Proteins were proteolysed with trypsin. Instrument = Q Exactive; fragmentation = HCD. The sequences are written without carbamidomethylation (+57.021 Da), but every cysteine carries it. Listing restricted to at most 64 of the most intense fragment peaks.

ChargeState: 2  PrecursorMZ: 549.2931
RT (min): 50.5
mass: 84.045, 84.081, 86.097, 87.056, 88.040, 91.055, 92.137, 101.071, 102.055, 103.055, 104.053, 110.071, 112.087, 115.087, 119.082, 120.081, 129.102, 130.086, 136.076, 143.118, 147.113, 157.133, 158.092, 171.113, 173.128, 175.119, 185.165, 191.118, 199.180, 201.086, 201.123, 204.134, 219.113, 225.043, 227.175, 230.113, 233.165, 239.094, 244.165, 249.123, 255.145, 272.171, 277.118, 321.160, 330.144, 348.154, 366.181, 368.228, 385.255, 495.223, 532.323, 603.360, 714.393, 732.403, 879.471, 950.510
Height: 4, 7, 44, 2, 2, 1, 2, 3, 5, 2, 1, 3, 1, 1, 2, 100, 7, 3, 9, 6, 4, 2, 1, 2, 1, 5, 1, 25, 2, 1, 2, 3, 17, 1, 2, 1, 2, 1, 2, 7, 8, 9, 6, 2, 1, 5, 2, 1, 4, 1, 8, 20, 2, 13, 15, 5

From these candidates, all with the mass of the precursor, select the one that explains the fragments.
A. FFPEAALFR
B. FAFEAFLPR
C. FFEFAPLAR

Choice B (FAFEAFLPR). For the b and y ions, the match counts are 2 for A, 11 for B and 2 for C.

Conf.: near certain
Labelled peaks: 120.08 -> imm F | 86.10 -> imm L/I | 191.12 -> a2 | 603.36 -> y5 | 219.11 -> b2 | 879.47 -> y7 | 732.40 -> y6 | 272.17 -> y2 | 532.32 -> y4 | 255.15 -> y2-17 | 249.12 -> int(FE-28) | 277.12 -> int(FE) | 348.15 -> int(AFE) | 175.12 -> y1 | 950.51 -> y8 | 102.06 -> imm E | 385.26 -> y3 | 84.05 -> imm E-18 | 366.18 -> b3 | 714.39 -> y6-18 | 201.09 -> int(EA) | 368.23 -> y3-17 | 112.09 -> imm R-17 | 495.22 -> b4 | 158.09 -> y1-17 | 330.14 -> int(AFE-18)